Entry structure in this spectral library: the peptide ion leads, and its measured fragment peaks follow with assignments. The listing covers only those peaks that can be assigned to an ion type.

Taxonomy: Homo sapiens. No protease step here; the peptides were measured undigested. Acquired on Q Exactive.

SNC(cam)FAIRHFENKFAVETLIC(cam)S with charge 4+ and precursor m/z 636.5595
102.0555 3 immonium E
106.0506 34 y1
110.0717 5 immonium H
120.0811 7 immonium F
133.0431 57 immonium C(cam)
171.1127 3 AV internal
187.1442 5 TL-CO internal
201.1237 4 VE-CO internal
202.0820 7 b2
215.1376 2 TL internal
229.1176 4 VE internal
248.0700 11 y2-H2O
266.0806 40 y2
362.1122 3 b3
817.3854 4 b13-H2O²⁺
817.8767 3 b13-NH3²⁺
826.3936 3 b13²⁺
849.4006 3 b7
986.4517 4 b8
1083.0326 4 b18²⁺
1262.5868 3 b10
1504.7087 8 b12
1722.8098 22 b14
1793.8870 8 a15
1804.8398 4 b15-NH3
1821.8885 18 b15
1950.9210 23 b16
2023.9845 12 a17
2033.9614 83 b17-H2O
2051.9744 81 b17
2137.0674 36 a18
2147.0469 96 b18-H2O
2165.0596 100 b18
2278.1172 4 b19
Probability: 99%

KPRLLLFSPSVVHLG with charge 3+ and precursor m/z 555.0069
110.0715 31 immonium H
120.0811 40 immonium F
157.0972 5 SP-CO internal
185.0922 7 SP internal
189.1236 8 y2
199.1802 2 LL-CO internal
207.1128 5 FS-CO internal
223.1553 3 HL-CO internal
227.1751 2 LL internal
235.1054 3 FS internal
237.1341 7 VH internal
251.1501 9 HL internal
266.1509 2 PSV-H2O internal
284.1602 4 PSV internal
326.1820 33 y3
350.2189 4 VHL internal
382.2596 2 b3
383.2264 4 PSVV internal
423.2362 3 SVVH internal
425.2507 8 y4
480.3267 2 PRLL internal
520.2875 25 PSVVH internal
524.3175 4 y5
549.3370 2 precursor-NH3³⁺
580.4298 9 a5
591.3945 4 b5-NH3
593.4163 4 PRLLL internal
608.4251 17 b5
610.8771 5 b11-H2O²⁺
611.3515 20 y6
633.3723 18 PSVVHL internal
660.9055 2 b12-NH3²⁺
693.5144 27 a6
704.4813 9 b6-NH3
708.4037 100 y7
721.5091 42 b6
795.4357 24 y8
840.5801 23 a7
851.5480 3 b7-NH3
868.5776 41 b7
927.6136 11 a8
937.5984 18 b8-H2O
938.5898 3 b8-NH3
942.5118 4 y9
955.6069 40 b8
1238.7715 6 b11
1337.8301 10 b12
1534.9091 11 y14
Probability: 99%